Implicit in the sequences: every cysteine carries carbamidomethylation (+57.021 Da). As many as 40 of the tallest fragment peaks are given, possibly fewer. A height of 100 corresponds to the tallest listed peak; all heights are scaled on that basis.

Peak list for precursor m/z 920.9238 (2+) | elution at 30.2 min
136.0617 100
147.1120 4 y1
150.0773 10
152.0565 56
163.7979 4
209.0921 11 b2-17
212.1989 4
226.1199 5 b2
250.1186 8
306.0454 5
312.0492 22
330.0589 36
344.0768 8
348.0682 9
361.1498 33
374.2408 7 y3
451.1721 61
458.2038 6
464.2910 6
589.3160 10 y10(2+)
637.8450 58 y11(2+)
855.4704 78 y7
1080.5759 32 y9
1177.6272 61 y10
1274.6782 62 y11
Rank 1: QPCT[Phospho]PPPQPQQQQVK, 99%
PTMs: phosphorylation on T4
Chemical formula: C75H122N23O27PS
Error: -0.5 ppm
Matched intensity: 47%
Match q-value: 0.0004
Taxon: Homo sapiens

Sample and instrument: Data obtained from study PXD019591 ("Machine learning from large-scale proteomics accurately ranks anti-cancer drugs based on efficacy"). Sample species: Homo sapiens. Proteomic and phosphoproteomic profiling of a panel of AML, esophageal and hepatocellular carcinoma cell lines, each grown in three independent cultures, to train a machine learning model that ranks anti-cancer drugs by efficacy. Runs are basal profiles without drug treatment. The sample: material: cancer cell line. Digestion was done with trypsin. The instrument was Q Exactive Plus.